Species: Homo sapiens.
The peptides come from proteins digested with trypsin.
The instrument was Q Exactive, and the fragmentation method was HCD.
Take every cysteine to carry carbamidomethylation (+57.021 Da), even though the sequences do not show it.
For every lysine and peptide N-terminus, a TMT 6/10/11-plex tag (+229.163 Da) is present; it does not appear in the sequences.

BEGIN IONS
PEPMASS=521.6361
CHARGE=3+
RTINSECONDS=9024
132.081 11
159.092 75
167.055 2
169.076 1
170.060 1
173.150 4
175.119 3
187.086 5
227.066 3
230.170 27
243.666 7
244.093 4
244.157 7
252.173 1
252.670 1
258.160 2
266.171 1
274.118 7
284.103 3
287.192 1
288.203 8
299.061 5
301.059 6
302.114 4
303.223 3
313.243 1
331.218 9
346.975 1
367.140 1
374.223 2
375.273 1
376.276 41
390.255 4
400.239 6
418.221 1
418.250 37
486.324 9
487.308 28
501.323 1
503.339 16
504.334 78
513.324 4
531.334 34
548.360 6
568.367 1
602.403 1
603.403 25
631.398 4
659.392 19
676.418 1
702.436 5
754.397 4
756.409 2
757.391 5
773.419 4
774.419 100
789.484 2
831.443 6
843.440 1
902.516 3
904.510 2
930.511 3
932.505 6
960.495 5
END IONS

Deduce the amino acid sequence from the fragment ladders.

Charge 3+ and m/z 521.6361 put the neutral mass of the precursor at 1561.886 Da.

y-ion ladder, read starting at the C-terminus, from H2O plus a proton (19.018):
y1 376.276: +357.258 = K(+229.16)
y2 504.334: +128.058 = Q
y3 603.403: +99.069 = V
y4 789.484: +186.081 = W
y5 904.510: +115.026 = D
Final y -> MH+: 658.38 = an unresolved gap

Start at 1.007 (a proton) and follow the b series from the N-terminus:
b1 331.218: +330.211 = T with the terminal +229.16
b2 418.250: +87.032 = S
b3 531.334: +113.084 = L/I
b4 659.392: +128.058 = Q
b5 774.419: +115.027 = D
b6 960.495: +186.076 = W
What is left from the last b ion to MH+ less water: 584.39 = an unresolved gap

The matching peptide is TSIQDWVQK; 1561.887 Da is its calculated mass. The mass differences alone cannot distinguish L from I.

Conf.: 99%
Annotated peaks: imm W (159.09); intact tag (230.17); QD internal (244.09); y2-17^2 (244.16); y2^2 (252.67); DW-28 internal (274.12); DW internal (302.11); a1 (303.22); b1 (331.22); y1 (376.28); a2 (390.26); b2-18 (400.24); b2 (418.25); y2-18 (486.32); y2-17 (487.31); a3 (503.34); y2 (504.33); b3-18 (513.32); b3 (531.33); y3 (603.40); a4 (631.40); b4 (659.39); b5-18 (756.41); b5-17 (757.39); b5 (774.42); y4 (789.48); y5 (904.51); a6 (932.51); b6 (960.50)